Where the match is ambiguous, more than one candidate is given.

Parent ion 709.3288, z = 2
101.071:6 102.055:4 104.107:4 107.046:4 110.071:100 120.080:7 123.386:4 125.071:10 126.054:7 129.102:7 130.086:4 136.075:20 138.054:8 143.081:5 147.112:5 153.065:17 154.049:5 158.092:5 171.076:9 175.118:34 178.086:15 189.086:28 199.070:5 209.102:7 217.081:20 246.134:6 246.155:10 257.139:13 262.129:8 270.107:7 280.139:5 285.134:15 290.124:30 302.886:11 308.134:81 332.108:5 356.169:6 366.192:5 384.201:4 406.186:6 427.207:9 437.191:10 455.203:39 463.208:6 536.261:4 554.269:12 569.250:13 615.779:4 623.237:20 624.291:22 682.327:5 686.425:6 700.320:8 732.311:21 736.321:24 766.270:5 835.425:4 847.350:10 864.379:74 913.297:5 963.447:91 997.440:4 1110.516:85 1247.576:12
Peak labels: {"immonium Q": 101.07, "immonium H": 110.07, "immonium F": 120.08, "a2": 143.08, "b2-H2O": 153.07, "y1-NH3": 158.09, "b2": 171.08, "y1": 175.12, "int AH": 209.10, "int HF-CO": 257.14, "a3": 280.14, "int HF": 285.13, "b3-H2O": 290.12, "b3": 308.13, "int AHF": 356.17, "int HFV": 384.20, "a4": 427.21, "b4-H2O": 437.19, "b4": 455.20, "y3": 463.21, "b5-H2O": 536.26, "b5": 554.27, "y9-NH3(2+)": 615.78, "y4": 623.24, "y9(2+)": 624.29, "b6": 682.33, "precursor-H2O(2+)": 700.32, "y5": 736.32, "y6-NH3": 847.35, "y6": 864.38, "y7": 963.45, "y8": 1110.52, "y9": 1247.58}
Assignment: [Acetyl]-GAHFVQLC[Carbamidomethyl]C[Carbamidomethyl]QR
Estimated confidence: 0.85
Other possibilities: something unlisted (0.15)
Modifications: acetylation on the N-terminus, carbamidomethylation on C8 and carbamidomethylation on C9; Formula: C59H92N20O17S2; Bond coverage: 8 of 10; Protein: Methylcrotonoyl-CoA carboxylase beta chain, mitochondrial (Mccc2, Q3ULD5); Protein positions: 384-394; Organism: Mus musculus; Observed mass: 1416.643 Da; Order not shown by the fragments: G1-A2, C9-Q10

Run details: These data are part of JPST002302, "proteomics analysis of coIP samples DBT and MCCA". Sample species: Mus musculus. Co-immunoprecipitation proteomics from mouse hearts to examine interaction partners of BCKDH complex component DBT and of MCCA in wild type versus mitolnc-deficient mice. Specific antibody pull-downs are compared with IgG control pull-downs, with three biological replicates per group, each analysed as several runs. Sample details: genotype: wild type; treatment: anti-MCCA antibody pull-down. Protease for the digest: trypsin. Which instrument and fragmentation? Q Exactive and HCD.